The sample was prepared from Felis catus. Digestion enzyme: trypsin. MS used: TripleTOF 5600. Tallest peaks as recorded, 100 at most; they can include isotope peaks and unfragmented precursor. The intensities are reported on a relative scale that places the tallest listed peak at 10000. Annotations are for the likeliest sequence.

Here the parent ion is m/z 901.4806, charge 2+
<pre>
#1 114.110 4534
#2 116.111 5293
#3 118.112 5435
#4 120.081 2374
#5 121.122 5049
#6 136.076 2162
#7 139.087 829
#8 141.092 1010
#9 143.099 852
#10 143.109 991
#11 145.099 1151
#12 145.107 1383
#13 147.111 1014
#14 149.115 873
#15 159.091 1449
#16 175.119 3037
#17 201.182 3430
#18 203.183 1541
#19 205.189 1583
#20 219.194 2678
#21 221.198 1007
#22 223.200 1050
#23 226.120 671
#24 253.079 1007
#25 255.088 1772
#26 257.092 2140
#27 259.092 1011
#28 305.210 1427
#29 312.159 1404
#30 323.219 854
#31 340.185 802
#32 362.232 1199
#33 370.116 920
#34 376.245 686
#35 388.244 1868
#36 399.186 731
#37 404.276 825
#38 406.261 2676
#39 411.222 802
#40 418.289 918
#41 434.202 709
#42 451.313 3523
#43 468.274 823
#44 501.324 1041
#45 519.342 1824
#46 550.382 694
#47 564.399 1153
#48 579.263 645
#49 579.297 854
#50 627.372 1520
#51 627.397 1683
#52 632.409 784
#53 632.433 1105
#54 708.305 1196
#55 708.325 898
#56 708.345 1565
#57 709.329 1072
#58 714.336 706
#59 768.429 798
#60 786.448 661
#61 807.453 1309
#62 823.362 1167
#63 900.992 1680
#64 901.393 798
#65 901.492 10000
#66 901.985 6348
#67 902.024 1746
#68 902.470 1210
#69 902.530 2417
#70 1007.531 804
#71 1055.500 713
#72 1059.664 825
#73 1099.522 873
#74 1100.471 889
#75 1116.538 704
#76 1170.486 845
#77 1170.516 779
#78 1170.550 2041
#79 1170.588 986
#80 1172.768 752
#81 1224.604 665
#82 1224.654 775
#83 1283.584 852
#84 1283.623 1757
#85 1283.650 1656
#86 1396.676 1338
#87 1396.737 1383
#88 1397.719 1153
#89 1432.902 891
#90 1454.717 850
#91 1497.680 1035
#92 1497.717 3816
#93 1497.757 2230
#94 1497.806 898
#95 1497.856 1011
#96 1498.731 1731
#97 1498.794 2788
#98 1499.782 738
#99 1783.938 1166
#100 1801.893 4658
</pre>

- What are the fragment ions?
  - y1 +R, 175.119
- y4 +QFE, 579.297
- y5 +E, 708.325
- y6 +D, 823.362
- y8 +YI, 1099.522
- y9 +A, 1170.550
- y10 +I, 1283.623
- y11 +I, 1396.737
- b1 +[+304.2054]-T, 406.261
- b2 +I, 519.342
- b3 +I, 632.433
- b10, 1498.794
- y3-NH3, 434.202
- b2-H2O, 501.324
- precursor++, 901.492
- imm Y, 136.076
- reporter, 114.110
- reporter, 116.111
- reporter, 118.112
- reporter, 121.122

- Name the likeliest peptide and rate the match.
  [+304.2054]-TIIAYIDEQFER
ID confidence: 99%